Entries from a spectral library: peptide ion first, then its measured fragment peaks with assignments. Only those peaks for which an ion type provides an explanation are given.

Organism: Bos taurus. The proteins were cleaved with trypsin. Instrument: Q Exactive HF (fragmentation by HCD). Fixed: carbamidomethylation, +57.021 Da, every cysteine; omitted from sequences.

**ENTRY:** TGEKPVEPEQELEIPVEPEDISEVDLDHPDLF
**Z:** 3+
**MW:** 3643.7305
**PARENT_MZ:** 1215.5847
m/z                 relative abundance  assignment
-----------------------------------------------------------
169.133             3339                internal-PV-CO
197.128             3847                internal-PV
243.133             1159                internal-EL
326.171             8796                internal-PVE
342.130             1649                internal-PED
355.162             1405                internal-PEQ
454.267             1391                internal-EKPV
484.204             1929                internal-EPEQ
491.252             1972                y4
612.338             1652                b6
612.791             1705                b11^2+
628.308             1413                y5
726.331             3249                internal-PEQELE
733.849             3053                b13^2+
741.376             6290                b7
856.418             1769                y7
967.464             1359                b9
971.445             2404                y8
1033.477            2637                y18^2+
1070.516            1249                y9
1095.518            1670                b10
1199.545            1366                y10
1224.568            1686                b11
1286.593            3696                y11
1466.703            4300                b13
1579.784            10000               b14
1740.791            9697                y15
1869.815            1726                y16
1904.950            1422                b17
2065.958            9091                y18
Posterior probability: 99%